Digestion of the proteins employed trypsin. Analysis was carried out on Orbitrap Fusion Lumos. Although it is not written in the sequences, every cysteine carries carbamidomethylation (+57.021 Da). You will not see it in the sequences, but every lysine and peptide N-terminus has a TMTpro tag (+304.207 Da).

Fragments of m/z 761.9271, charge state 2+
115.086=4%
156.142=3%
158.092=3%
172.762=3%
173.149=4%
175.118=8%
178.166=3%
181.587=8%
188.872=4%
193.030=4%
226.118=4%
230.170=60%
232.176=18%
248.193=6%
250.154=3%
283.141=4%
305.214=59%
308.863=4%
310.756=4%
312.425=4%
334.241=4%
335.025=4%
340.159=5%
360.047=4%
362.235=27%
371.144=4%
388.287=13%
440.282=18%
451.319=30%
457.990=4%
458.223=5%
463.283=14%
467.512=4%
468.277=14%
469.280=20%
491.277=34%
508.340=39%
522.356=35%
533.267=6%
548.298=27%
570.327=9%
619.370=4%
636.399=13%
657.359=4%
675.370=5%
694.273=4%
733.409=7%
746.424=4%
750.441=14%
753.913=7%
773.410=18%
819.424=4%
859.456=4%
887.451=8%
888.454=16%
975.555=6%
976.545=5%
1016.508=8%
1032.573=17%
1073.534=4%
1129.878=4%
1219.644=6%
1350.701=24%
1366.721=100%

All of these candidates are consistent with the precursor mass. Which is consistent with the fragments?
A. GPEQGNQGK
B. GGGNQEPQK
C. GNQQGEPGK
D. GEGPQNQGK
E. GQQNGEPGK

Candidate D: GEGPQNQGK. Counting the matched b and y ions gives 7 for A, 2 for B, 3 for C, 11 for D and 3 for E.

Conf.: 99%
Assigned peaks: intact tag = 305.214; y2+ = 508.340; b2+ = 491.277; y1+ = 451.319; b3+ = 548.298; b1+ = 362.235; b5+ = 773.410; y7+ = 1032.573; y4+ = 750.441; a2+ = 463.283; y3+ = 636.399; b6+ = 887.451; y4-NH3+ = 733.409; y6+ = 975.555; int. PQN = 340.159; a6+ = 859.456; y3-NH3+ = 619.370; int. GPQ = 283.141; a1+ = 334.241